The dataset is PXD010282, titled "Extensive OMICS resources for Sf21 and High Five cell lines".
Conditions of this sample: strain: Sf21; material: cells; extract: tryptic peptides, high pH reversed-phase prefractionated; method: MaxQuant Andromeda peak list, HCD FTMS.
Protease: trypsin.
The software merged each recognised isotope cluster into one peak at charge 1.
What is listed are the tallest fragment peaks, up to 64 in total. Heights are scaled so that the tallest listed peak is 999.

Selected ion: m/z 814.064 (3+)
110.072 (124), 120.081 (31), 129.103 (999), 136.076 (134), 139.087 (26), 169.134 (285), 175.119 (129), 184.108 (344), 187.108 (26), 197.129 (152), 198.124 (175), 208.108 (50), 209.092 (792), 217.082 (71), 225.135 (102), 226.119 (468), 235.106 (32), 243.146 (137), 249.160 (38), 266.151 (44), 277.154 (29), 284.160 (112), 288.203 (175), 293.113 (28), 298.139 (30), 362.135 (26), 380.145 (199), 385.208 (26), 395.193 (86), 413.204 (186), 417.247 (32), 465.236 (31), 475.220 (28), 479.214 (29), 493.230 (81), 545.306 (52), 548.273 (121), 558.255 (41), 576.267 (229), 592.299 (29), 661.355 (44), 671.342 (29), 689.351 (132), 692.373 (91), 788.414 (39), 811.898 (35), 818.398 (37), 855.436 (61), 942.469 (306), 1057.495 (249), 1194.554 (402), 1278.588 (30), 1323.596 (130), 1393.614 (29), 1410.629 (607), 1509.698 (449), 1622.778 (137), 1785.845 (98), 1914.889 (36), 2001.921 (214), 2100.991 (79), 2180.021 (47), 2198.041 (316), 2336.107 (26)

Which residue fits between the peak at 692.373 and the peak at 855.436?
Spacing 163.063 -> tyrosine (Y), residue mass 163.063.

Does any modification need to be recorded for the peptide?
Nope.

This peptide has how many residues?
Its length is 20 residues.

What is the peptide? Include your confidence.
NKPVSEYIVSEHDSYFQELR, secure, 98%

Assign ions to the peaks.
y11	1410.629
b2-NH3	226.119
y12	1509.698
y9	1194.554
y18	2198.041
y7	942.469
internal PV-CO	169.134
y8	1057.495
internal PVSEY	576.267
y16	2001.921
internal SEY	380.145
internal PVSE	413.204
y2	288.203
internal PV	197.129
y13	1622.778
b2	243.146
immonium Y	136.076
internal PVSEYI	689.351
y10	1323.596
y1	175.119
immonium H	110.072
internal PVS	284.160
b2-H2O	225.135
y14	1785.845
y5	692.373
internal SEYI	493.230
y17	2100.991
internal SE	217.082
y6	855.436
y4	545.306
y18-H2O	2180.021
internal PVS-H2O	266.151
internal YI-CO	249.160
b7	818.398
y15	1914.889
y13++	811.898
y3	417.247
immonium F	120.081
internal YI	277.154
y11-NH3	1393.614
internal VSEY	479.214
internal EY	293.113
internal SEY-H2O	362.135
internal VS	187.108

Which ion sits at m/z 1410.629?
m/z 1410.629 is y11: the last 11 residues (SEHDSYFQELR), charge 1+.

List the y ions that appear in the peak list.
y1, y2, y3, y4, y5, y6, y7, y8, y9, y10, y11, y12, y13, y14, y15, y16, y17 and y18.